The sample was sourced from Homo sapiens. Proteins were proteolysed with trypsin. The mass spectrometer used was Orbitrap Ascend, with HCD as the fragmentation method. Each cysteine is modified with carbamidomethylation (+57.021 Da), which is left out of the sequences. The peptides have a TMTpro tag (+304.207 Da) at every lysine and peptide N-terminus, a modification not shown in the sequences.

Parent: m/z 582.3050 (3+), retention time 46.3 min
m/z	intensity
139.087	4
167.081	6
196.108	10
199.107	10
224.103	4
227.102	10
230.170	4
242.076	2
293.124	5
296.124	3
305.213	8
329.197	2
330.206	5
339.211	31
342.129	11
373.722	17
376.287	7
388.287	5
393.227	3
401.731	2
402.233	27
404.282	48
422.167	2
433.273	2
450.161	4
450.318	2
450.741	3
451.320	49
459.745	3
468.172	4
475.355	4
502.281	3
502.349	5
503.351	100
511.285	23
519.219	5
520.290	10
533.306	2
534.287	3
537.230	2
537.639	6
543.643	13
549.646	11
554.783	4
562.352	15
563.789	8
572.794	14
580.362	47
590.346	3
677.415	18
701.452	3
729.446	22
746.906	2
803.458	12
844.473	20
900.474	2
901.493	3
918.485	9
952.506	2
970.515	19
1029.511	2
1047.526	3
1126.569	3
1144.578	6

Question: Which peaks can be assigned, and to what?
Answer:
- 451.320: y1 +K
- 580.362: y2 +E
- 677.415: y3 +P
- 339.211: y3^2
- 404.282: b1 +V
- 503.351: b2 +V
- 729.446: b4 +PE
- 844.473: b5 +D
- 901.493: b6 +G
- 562.352: y2-H2O
- 330.206: y3-H2O^2
- 373.722: y4-H3PO4^2
- 803.458: y5-H3PO4
- 402.233: y5-H3PO4^2
- 918.485: y6-H3PO4
- 459.745: y6-H3PO4^2
- 1047.526: y7-H3PO4
- 1144.578: y8-H3PO4
- 572.794: y8-H3PO4^2
- 970.515: b7-H3PO4
- 376.287: a1
- 475.355: a2
- 701.452: a4
- 549.646: prec-H3PO4^3
- 199.107: int PE-CO
- 227.102: int PE
- 342.129: int PED
- 305.213: tag ion

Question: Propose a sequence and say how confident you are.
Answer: VVPEDGS[Phospho]PEK (99%)

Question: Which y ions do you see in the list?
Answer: y1, y2 and y3.

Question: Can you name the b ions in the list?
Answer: b1, b2, b4, b5 and b6.